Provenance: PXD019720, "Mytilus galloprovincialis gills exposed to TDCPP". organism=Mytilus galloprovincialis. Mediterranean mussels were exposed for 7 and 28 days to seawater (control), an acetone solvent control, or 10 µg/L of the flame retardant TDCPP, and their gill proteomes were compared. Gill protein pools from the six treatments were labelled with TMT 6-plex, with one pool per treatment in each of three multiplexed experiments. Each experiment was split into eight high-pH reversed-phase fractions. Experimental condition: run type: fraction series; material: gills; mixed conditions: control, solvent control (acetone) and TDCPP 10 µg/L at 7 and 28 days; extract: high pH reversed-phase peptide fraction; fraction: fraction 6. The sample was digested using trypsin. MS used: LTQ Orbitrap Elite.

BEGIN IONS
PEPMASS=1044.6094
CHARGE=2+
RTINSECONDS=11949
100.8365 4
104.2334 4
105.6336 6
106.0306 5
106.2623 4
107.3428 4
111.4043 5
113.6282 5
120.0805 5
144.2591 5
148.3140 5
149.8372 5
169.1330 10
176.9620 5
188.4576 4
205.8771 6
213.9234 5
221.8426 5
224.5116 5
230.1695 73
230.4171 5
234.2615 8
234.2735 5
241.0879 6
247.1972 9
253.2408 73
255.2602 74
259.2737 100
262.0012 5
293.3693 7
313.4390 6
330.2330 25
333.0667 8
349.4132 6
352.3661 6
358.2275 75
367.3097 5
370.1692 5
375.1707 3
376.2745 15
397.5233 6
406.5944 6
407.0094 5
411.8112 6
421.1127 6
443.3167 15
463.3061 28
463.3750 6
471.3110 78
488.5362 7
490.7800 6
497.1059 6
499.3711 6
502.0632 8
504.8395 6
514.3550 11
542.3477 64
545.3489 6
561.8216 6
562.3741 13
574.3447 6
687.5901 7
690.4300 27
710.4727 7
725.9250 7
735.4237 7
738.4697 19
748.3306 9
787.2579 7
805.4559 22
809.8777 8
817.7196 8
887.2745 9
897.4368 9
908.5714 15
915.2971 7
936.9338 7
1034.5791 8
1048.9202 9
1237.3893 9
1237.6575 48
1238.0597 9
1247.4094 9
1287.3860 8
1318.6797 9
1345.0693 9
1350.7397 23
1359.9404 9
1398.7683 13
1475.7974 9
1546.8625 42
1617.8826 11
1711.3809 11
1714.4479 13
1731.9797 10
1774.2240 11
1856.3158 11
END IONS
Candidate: (+229.16)-QLAPVLGFLDDQVSK(+229.16), probability 0.99
PTMs: a TMT 6/10/11-plex tag on the N-terminus and a TMT 6/10/11-plex tag on K15; Elemental formula: C90[13C]8H160N20[15N]2O27; Monoisotopic mass: 2087.2032 Da; Explained intensity: 45%; Backbone bonds with an ion: 11 of 14; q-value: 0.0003; Protein: Nicotinate phosphoribosyltransferase (MGAL_10B028760, A0A8B6D3L1); Protein positions: 258-272; Observed mass: 2087.204 Da
Peaks accounted for:
y1 376.2745
y2 463.3061
y3 562.3741
y4 690.4300
y5 805.4559
y9 1237.6575
y10 1350.7397
y12 1546.8625
b1 358.2275
b2 471.3110
b3 542.3477
b5 738.4697
b7 908.5714
b11 1398.7683
y3-NH3 545.3489
a1 330.2330
a2 443.3167
a3 514.3550
a5 710.4727
F immonium 120.0805
tag ion 230.1695